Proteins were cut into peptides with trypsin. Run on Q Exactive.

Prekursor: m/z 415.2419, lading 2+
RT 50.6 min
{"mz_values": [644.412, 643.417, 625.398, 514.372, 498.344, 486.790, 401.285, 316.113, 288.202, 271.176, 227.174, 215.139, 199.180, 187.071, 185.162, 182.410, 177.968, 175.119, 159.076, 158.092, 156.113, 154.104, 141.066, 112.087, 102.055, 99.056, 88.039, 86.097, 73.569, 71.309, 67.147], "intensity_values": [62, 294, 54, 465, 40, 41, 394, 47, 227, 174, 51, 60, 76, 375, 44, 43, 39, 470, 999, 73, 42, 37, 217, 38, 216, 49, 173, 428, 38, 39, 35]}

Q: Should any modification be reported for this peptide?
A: No, none.

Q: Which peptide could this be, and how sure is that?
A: DAEIILR
Est. probability: 99%

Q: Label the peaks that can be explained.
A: 175.119 is y1; 288.202 is y2; 401.285 is y3; 514.372 is y4; 643.417 is y5; 187.071 is b2; 316.113 is b3; 158.092 is y1-NH3; 271.176 is y2-NH3; 625.398 is y5-H2O; 88.039 is a1; 159.076 is a2; 199.180 is internal II-CO; 227.174 is internal II; 86.097 is imm. L/I; 102.055 is imm. E; 112.087 is imm. R-NH3

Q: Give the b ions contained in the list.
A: b2 and b3.